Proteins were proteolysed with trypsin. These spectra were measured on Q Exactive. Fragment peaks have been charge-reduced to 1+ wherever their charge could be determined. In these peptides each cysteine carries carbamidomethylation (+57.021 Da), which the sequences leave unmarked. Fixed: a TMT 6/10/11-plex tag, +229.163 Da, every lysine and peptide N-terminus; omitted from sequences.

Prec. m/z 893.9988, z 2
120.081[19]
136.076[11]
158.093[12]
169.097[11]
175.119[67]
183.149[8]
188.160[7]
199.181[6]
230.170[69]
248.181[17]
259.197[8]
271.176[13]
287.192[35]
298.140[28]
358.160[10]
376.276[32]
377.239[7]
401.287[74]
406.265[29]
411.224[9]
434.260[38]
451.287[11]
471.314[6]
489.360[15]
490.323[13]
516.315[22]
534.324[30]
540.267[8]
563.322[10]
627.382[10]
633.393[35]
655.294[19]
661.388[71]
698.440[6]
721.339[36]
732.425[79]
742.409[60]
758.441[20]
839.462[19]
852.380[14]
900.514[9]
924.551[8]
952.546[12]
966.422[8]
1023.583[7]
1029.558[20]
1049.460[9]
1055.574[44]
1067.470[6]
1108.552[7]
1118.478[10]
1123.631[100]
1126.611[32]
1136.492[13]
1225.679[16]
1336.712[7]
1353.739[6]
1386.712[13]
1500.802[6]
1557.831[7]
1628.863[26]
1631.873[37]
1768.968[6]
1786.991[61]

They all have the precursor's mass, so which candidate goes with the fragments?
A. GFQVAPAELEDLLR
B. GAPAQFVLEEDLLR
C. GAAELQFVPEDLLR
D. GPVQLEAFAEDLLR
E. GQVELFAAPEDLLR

A
Looking at matched b and y ions, we get 16 for A, 7 for B, 7 for C, 7 for D and 7 for E.

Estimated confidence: 0.99
Marked peaks: b5 at 732.425, y3 at 401.287, b4 at 661.388, cleaved tag at 230.170, y1 at 175.119, precursor at 1786.991, y9 at 1055.574, b2 at 434.260, a4 at 633.393, b1 at 287.192, y10 at 1126.611, a3 at 534.324, a2 at 406.265, internal-PAE at 298.140, y4 at 516.315, y6 at 758.441, b8 at 1029.558, internal-PAELED at 655.294, imm(F) at 120.081, y11 at 1225.679, y2-NH3 at 271.176, b11 at 1386.712, y1-NH3 at 158.093, internal-AP at 169.097, internal-LED at 358.160, internal-PAEL at 411.224, b7 at 900.514, a1 at 259.197, internal-PAELE at 540.267, y12-NH3 at 1336.712, y12 at 1353.739, y13 at 1500.802